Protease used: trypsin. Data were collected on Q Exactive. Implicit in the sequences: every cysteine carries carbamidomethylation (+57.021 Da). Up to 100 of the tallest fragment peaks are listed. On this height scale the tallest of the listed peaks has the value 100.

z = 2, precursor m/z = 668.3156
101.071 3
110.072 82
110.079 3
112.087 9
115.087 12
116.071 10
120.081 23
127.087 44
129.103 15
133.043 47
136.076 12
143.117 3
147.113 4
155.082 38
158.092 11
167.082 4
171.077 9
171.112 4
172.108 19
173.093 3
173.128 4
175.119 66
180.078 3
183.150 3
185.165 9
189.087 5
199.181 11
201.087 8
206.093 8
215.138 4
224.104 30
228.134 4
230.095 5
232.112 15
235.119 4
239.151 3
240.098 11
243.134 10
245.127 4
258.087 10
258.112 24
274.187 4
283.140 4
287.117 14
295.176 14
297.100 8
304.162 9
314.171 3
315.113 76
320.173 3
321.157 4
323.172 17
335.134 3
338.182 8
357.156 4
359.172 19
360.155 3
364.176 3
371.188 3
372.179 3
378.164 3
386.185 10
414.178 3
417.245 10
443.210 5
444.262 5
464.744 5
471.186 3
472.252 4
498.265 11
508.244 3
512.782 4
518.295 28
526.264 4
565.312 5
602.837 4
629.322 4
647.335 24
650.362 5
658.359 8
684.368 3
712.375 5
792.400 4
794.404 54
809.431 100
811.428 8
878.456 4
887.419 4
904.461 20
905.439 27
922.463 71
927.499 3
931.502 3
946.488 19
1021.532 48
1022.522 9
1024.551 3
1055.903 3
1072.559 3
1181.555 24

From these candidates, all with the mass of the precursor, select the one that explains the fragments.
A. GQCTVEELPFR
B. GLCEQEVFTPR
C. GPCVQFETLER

Chosen: C (GPCVQFETLER). Matches among the b and y ions: 1 for A, 2 for B and 12 for C.

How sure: 90%
Peak assignments:
y1: 175.119
y2: 304.162
y3: 417.245
y4: 518.295
y5: 647.335
y6: 794.404
y7: 922.463
y8: 1021.532
y9: 1181.555
b2: 155.082
b3: 315.113
b4: 414.178
y1-NH3: 158.092
y5-H2O: 629.322
y7-H2O: 904.461
y7-NH3: 905.439
b3-H2O: 297.100
a2: 127.087
a3: 287.117
a4: 386.185
TL internal: 215.138
VQ internal: 228.134
LE internal: 243.134
FET-H2O internal: 360.155
FET internal: 378.164
Imm-Q: 101.071
Imm-R-NH3: 112.087
Imm-F: 120.081
Imm-C(cam): 133.043